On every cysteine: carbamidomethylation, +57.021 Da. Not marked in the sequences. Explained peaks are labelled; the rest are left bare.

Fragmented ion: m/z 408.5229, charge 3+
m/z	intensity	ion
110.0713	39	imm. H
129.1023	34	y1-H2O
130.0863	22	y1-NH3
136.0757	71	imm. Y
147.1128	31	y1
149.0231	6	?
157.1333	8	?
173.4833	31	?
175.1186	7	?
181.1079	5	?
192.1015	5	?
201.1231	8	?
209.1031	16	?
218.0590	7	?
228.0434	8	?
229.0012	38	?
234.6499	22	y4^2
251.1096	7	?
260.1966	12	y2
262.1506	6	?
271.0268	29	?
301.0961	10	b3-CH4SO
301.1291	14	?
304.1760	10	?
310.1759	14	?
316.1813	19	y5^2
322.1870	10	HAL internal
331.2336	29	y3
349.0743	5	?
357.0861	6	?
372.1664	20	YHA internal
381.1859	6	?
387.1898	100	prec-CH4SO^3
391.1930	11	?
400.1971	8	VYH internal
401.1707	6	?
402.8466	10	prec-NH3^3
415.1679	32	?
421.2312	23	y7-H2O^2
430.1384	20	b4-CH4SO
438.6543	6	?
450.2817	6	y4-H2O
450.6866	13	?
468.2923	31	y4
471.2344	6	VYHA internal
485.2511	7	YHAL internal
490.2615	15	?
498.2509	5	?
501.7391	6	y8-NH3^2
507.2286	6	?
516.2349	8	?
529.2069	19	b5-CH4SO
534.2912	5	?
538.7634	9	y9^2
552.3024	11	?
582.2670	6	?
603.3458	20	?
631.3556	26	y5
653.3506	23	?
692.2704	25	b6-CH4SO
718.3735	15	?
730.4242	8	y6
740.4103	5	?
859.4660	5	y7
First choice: M(+15.99)GCEVYHALK, 99%
Formula: C52H82N14O16S2
Theoretical neutral mass: 1222.5475 Da
Share of listed intensity explained: 60%
Bond coverage: 8 of 9
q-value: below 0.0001
Precursor neutral mass: 1222.547 Da
Order taken from the database: G2-C3
Likely interfering peptide: VDLVESR [z=2] - 175.12 = y1, 262.15 = y2, 391.19 = y3, 490.26 = y4, 603.35 = y5, 718.37 = y6

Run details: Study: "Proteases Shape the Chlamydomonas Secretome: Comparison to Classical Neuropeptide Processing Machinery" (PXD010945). The sample comes from Chlamydomonas reinhardtii. Recorded for this sample: material: soluble secretome of mating gametes; extract: SDS-PAGE gel slice, tryptic digest. The proteins were cleaved with trypsin. Instrument: Orbitrap Fusion (fragmentation by HCD).